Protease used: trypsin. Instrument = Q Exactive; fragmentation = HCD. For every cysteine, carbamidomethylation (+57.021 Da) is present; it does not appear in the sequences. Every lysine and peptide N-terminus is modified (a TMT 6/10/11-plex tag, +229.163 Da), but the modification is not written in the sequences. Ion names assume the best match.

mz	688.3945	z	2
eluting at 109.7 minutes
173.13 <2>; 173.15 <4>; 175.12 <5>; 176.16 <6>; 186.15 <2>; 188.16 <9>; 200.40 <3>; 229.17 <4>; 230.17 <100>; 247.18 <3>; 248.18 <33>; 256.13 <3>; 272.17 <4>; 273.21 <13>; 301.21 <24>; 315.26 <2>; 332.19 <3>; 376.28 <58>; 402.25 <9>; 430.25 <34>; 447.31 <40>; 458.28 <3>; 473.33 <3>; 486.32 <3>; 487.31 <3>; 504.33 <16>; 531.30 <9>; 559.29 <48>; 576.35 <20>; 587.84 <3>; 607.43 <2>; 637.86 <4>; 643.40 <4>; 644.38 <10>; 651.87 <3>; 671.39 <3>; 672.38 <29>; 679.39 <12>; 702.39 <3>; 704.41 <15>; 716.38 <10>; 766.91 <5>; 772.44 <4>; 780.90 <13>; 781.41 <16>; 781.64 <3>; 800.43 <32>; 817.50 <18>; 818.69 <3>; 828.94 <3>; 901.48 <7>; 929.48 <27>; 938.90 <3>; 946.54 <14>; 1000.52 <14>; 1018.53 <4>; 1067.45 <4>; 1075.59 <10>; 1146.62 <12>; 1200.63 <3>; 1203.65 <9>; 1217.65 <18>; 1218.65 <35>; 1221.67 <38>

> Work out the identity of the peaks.
y1 +K = 376.28; y2 +A = 447.31; y3 +E = 576.35; y4 +Q = 704.41; y5 +L = 817.50; y6 +E = 946.54; y7 +E = 1075.59; b1 +A = 301.21; b2 +E = 430.25; b3 +E = 559.29; b4 +L = 672.38; b5 +Q = 800.43; b6 +E = 929.48; b7 +A = 1000.52; a1 = 273.21; a2 = 402.25; a3 = 531.30; a4 = 644.38; a5 = 772.44; a6 = 901.48; p-H2O^2+ = 679.39; tag ion = 230.17

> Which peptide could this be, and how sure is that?
AEELQEAK (99%)

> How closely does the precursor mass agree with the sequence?
We calculate m/z 688.3953, so the error is -1.2 ppm.